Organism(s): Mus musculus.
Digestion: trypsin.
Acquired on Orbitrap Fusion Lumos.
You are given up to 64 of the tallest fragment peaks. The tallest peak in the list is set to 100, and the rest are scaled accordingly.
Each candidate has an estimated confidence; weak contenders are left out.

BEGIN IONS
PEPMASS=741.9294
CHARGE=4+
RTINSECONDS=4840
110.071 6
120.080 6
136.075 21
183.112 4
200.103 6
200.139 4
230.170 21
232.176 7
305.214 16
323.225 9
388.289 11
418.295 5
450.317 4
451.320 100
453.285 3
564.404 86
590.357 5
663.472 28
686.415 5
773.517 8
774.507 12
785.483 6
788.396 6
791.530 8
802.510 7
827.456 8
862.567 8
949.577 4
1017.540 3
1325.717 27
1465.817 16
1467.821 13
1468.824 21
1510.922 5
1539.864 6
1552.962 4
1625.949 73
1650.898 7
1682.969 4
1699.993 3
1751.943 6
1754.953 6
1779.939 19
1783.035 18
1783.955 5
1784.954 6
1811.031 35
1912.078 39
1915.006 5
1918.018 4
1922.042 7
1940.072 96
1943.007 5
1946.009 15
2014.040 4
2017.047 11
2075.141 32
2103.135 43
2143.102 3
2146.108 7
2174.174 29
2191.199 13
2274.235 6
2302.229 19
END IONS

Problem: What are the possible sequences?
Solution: [+304.2071]-RELVFK[+304.2071]EDGQEYAQVIK[+304.2071] (99%)

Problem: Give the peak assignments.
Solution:
y1: 451.32
b11: 1940.07
y2: 564.40
b8: 1625.95
b12: 2103.14
a11: 1912.08
b10: 1811.03
a12: 2075.14
b13: 2174.17
y3: 663.47
immonium Y: 136.08
b14: 2302.23
a10: 1783.04
intact tag: 305.21
y4-NH3: 774.51
y4: 791.53
y5: 862.57
y4-H2O: 773.52
b4: 802.51
immonium F: 120.08
a14: 2274.24
b4-NH3: 785.48
AQ internal: 200.10
b7: 1510.92
b2: 590.36
b3-NH3: 686.42
b5: 949.58
b9: 1682.97

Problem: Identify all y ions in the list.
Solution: y1, y2, y3, y4 and y5.

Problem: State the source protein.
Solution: Eukaryotic translation initiation factor 1A, X-chromosomal (Eif1ax, Q8BMJ3), residues 24 to 40; number of other genes with the same peptide: 1.

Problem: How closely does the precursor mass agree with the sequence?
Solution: Calc. m/z 741.9298, error -0.6 ppm.